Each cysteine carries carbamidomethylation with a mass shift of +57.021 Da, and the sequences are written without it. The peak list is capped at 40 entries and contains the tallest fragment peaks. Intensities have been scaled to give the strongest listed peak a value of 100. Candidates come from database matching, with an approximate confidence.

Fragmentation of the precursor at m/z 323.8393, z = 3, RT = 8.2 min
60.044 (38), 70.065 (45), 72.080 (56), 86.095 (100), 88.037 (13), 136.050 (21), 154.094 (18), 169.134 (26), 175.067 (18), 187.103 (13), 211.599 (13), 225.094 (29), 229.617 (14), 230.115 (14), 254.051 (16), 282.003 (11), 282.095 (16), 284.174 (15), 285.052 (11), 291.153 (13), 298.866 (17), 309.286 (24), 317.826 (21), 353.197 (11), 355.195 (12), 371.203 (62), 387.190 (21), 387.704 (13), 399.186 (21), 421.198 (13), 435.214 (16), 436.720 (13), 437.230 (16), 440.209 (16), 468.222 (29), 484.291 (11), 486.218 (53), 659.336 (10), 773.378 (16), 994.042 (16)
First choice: PVDSSLSHK
Est. probability: 0.95
Other contenders: none
Precursor mass error: +3.5 ppm
Matched intensity: 53%
Bonds covered: 6 of 8
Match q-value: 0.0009
Protein match: Glycine-rich protein (L484_021067, W9R1K2)
Protein positions: 184-192
Measured neutral mass: 968.496 Da
Explained peaks: imm. L/I (86.095), y3 (371.203), imm. V (72.080), b5 (486.218), imm. P (70.065), imm. S (60.044), a2 (169.134), y7 2+ (387.190), b4 (399.186), y7 (773.378), y2 (284.174), y8 2+ (436.720), y3-H2O (353.197), y4 (484.291)

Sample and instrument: Sample species: Morus alba. Enzyme used for proteolysis: trypsin. Acquired on 6550 iFunnel Q-TOF LC/MS with CID.